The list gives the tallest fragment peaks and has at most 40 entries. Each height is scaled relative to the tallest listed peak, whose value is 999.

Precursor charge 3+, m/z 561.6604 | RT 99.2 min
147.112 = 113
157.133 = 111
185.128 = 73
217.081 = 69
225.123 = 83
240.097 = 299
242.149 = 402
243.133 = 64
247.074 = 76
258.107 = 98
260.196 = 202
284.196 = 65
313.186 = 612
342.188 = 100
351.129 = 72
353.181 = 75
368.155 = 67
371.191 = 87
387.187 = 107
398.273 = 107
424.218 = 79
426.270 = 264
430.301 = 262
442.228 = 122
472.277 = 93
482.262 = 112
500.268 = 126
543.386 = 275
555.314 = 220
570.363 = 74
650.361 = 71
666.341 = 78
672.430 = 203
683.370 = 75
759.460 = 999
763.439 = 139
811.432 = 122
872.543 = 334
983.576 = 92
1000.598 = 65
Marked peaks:
147.112	y1
260.196	y2
430.301	y4
543.386	y5
672.430	y6
759.460	y7
872.543	y8
1000.598	y9
242.149	b2
313.186	b3
426.270	b4
555.314	b5
683.370	b6
811.432	b7
983.576	y9-NH3
225.123	b2-NH3
666.341	b6-NH3
398.273	a4
157.133	internal AI-CO
185.128	internal AI
217.081	internal SE
240.097	internal EQ-H2O
243.133	internal IE
258.107	internal EQ
284.196	internal LGL
353.181	internal IEQ-H2O
371.191	internal IEQ
387.187	internal SELG
442.228	internal QAIE
Candidate: LQAIEQQLSELGLLK
Certainty: 0.99
Mods: none
Bond coverage: 12 of 14
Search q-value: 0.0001
Neutral mass: 1681.959 Da
Stretches of unproven order: L1-Q2, G12-L13

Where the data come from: Organism: Rattus norvegicus. Proteolysis: trypsin. Spectra from Q Exactive, fragmentation method HCD.